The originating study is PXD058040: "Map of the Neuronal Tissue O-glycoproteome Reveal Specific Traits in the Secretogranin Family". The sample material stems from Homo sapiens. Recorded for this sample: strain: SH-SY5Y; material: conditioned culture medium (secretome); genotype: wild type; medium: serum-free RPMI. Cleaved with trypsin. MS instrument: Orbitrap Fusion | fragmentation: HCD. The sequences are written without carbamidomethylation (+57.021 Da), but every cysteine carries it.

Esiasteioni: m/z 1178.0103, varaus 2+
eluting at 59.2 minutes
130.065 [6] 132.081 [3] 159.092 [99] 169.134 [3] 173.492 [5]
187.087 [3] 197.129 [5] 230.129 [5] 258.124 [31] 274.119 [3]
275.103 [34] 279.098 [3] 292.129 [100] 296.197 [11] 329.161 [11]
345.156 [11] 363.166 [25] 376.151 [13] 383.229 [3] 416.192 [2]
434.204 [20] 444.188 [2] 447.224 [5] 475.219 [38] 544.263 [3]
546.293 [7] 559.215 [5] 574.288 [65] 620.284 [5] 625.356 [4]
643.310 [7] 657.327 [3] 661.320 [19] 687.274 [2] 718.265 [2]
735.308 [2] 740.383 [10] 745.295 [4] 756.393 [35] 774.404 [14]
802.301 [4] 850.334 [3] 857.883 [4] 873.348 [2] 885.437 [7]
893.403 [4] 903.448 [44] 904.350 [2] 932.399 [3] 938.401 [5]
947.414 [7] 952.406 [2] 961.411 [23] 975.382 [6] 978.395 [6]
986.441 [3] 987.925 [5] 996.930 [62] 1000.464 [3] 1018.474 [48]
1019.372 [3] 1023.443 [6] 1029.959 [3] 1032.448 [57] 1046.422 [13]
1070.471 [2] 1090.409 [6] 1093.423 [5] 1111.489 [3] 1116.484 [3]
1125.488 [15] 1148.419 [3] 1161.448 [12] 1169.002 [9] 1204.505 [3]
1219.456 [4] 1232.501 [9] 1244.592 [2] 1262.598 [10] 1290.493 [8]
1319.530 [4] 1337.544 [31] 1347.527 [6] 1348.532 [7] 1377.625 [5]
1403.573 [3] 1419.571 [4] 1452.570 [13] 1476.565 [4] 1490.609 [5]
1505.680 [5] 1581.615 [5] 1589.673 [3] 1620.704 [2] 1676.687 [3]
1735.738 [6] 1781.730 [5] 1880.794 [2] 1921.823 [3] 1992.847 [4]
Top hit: DYPVVSIEDPFDQDDWAAWS
Confidence: 99%
Other candidates: nothing close
PTMs: none | Calculated monoisotopic mass: 2354.0015 Da | Error: +1.9 ppm | Explained intensity: 66% | Backbone bonds with an ion: 16 of 19 | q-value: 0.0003 | Species: Homo sapiens | Precursor neutral mass: 2354.006 Da | Termini: one end was not made by the enzyme | Residues whose order the peaks leave open: D1-Y2, P10-F11, W19-S20
What each peak is:
* 159.092 = immonium W
* 169.134 = int(PV-CO)
* 197.129 = int(PV)
* 230.129 = int(WA-CO)
* 258.124 = int(WA)
* 274.119 = y2-H2O
* 279.098 = b2
* 292.129 = y2
* 296.197 = int(PVV)
* 329.161 = int(WAA)
* 345.156 = y3-H2O
* 363.166 = y3
* 376.151 = b3
* 383.229 = int(PVVS)
* 416.192 = y4-H2O
* 434.204 = y4
* 444.188 = int(DWAA)
* 447.224 = a4
* 475.219 = b4
* 546.293 = a5
* 574.288 = b5
* 620.284 = y5
* 625.356 = int(PVVSIE)
* 643.310 = b6-H2O
* 661.320 = b6
* 718.265 = int(PFDQDD)
* 735.308 = y6
* 756.393 = b7-H2O
* 774.404 = b7
* 850.334 = y7
* 885.437 = b8-H2O
* 903.448 = b8
* 978.395 = y8
* 1000.464 = b9-H2O
* 1018.474 = b9
* 1093.423 = y9
* 1169.002 = parent-H2O++
* 1244.592 = b11-H2O
* 1262.598 = b11
* 1319.530 = y11-H2O
* 1337.544 = y11
* 1377.625 = b12
* 1452.570 = y12
* 1505.680 = b13
* 1581.615 = y13
* 1620.704 = b14
* 1676.687 = y14-H2O
* 1735.738 = b15
* 1781.730 = y15
* 1880.794 = y16
* 1921.823 = b16
* 1992.847 = b17